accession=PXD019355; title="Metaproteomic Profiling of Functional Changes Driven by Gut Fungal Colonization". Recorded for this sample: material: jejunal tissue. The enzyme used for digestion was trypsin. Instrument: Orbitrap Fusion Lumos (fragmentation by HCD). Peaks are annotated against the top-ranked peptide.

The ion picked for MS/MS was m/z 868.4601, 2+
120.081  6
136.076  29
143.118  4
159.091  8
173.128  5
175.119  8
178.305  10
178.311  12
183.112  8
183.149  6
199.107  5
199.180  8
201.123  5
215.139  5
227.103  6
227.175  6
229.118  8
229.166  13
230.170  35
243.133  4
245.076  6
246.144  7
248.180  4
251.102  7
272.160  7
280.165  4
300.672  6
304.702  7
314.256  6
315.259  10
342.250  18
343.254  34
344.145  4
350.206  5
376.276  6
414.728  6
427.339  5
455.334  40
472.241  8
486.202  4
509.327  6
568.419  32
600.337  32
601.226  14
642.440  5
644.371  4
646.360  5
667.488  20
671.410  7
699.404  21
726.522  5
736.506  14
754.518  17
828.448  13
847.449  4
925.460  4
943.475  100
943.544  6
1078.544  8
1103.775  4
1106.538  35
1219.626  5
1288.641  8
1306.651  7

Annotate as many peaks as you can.
246.14: y2 +LN
343.25: b1 +[+229.1629]-L
600.34: b3 +PC[+57.0215]
699.40: b4 +V
828.45: b5 +E
943.48: b6 +D
1106.54: b7 +Y
1219.63: b8 +L
1306.65: b9 +S
229.12: y2-NH3
925.46: b6-H2O
1288.64: b9-H2O
315.26: a1
671.41: a4
1078.54: a7
173.13: internal-LS-CO
183.11: internal-LS-H2O
199.18: internal-IL-CO
201.12: internal-LS
227.18: internal-IL
245.08: internal-ED
272.16: internal-LSA
344.15: internal-VED
486.20: internal-PC[+57.0215]VE
601.23: internal-PC[+57.0215]VED
136.08: immonium Y
230.17: whole tag

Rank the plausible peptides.
[+229.1629]-LPC[+57.0215]VEDYLSAILN (high, 99%)

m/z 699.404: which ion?
The m/z 699.404 peak is b4, meaning the first 4 residues (LPCV), charge 1+.